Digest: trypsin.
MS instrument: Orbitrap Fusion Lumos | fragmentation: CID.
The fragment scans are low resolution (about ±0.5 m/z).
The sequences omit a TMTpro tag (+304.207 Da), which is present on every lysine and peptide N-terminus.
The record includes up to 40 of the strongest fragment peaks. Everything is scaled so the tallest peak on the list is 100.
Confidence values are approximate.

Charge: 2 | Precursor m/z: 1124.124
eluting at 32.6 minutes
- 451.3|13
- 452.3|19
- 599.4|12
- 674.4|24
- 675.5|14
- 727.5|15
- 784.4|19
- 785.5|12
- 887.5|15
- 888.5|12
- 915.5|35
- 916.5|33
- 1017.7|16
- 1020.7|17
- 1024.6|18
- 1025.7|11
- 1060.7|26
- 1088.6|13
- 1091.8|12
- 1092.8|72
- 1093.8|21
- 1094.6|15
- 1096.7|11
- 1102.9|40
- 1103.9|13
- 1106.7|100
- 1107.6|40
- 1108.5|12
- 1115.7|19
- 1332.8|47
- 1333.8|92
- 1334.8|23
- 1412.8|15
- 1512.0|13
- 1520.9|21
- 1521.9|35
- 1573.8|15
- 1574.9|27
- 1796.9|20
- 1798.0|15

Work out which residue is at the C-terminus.
That is arginine (R).

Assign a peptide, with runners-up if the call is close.
FFQGMPEKPTTTVR (confident)

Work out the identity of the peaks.
452.3 [b1], 599.4 [b2], 674.4 [y6], 675.5 [y6 isotope], 727.5 [b3], 784.4 [b4], 785.5 [b4 isotope], 887.5 [a5], 915.5 [b5], 1088.6 [y7-H2O], 1106.7 [y7], 1107.6 [y7 isotope], 1332.8 [y9], 1520.9 [y11], 1573.8 [b8]

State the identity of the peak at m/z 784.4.
You are looking at b4 at m/z 784.4, which corresponds to the first 4 residues (FFQG), charge 1+.